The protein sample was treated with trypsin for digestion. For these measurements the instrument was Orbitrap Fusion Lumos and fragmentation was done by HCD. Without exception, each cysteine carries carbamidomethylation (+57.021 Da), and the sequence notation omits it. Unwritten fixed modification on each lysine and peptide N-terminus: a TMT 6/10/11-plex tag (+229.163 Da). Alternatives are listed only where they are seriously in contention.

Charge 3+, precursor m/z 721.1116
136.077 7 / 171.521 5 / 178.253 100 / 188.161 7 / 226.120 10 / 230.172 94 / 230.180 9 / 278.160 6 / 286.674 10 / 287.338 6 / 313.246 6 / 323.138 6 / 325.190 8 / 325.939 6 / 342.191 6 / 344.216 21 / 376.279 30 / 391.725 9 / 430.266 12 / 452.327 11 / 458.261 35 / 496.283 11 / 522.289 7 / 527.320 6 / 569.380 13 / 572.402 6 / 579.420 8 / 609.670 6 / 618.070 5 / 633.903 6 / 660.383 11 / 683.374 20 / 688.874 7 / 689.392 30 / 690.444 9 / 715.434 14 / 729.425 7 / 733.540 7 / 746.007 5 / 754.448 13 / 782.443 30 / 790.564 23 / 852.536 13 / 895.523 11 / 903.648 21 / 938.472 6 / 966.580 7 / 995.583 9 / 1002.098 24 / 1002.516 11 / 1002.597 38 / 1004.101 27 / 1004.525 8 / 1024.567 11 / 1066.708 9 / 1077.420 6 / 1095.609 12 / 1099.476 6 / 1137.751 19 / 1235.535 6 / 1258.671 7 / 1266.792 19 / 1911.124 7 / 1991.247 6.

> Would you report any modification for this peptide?
Nope.

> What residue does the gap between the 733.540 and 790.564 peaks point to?
Spacing 57.024 -> glycine (G), residue mass 57.021.

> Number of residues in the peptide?
It contains 13 residues.

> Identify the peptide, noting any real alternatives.
NNPQVIEAYLGKK
Probability: 0.99

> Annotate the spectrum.
* 376.279 = y1
* 733.540 = y2
* 790.564 = y3
* 903.648 = y4
* 452.327 = y4^2
* 1066.708 = y5
* 1137.751 = y6
* 569.380 = y6^2
* 1266.792 = y7
* 633.903 = y7^2
* 690.444 = y8^2
* 852.536 = y11^2
* 344.216 = b1
* 458.261 = b2
* 683.374 = b4
* 782.443 = b5
* 895.523 = b6
* 1024.567 = b7
* 1095.609 = b8
* 1258.671 = b9
* 430.266 = a2
* 527.320 = a3
* 754.448 = a5
* 715.434 = prec-NH3^3
* 325.190 = PQV internal
* 136.077 = Y immonium
* 230.172 = tag ion